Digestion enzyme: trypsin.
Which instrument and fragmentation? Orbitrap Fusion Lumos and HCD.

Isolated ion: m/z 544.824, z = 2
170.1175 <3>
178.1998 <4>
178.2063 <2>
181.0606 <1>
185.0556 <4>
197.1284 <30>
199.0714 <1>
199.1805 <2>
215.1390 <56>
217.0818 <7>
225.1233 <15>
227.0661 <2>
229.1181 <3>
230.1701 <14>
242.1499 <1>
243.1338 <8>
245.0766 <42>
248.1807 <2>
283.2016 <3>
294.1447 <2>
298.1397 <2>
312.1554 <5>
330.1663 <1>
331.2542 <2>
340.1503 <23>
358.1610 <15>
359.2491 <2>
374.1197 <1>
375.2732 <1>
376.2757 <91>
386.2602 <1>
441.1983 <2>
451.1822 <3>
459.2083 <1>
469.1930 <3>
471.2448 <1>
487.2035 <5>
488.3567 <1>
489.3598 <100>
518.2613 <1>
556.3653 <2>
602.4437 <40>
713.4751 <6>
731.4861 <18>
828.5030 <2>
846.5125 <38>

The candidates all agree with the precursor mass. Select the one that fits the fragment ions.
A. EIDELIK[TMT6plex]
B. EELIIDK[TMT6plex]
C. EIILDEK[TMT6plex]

Candidate A, EIDELIK[TMT6plex].

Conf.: 90%
Peak identities:
215.1390: a2
217.0818: int. DE-CO
225.1233: b2-H2O
227.0661: int. DE-H2O
229.1181: int. ID
230.1701: cleaved tag
243.1338: b2
245.0766: int. DE
330.1663: a3
340.1503: b3-H2O
358.1610: b3
359.2491: y1-NH3
376.2757: y1
459.2083: a4
469.1930: b4-H2O
471.2448: int. IDEL
487.2035: b4
489.3598: y2
602.4437: y3
713.4751: y4-H2O
731.4861: y4
828.5030: y5-H2O
846.5125: y5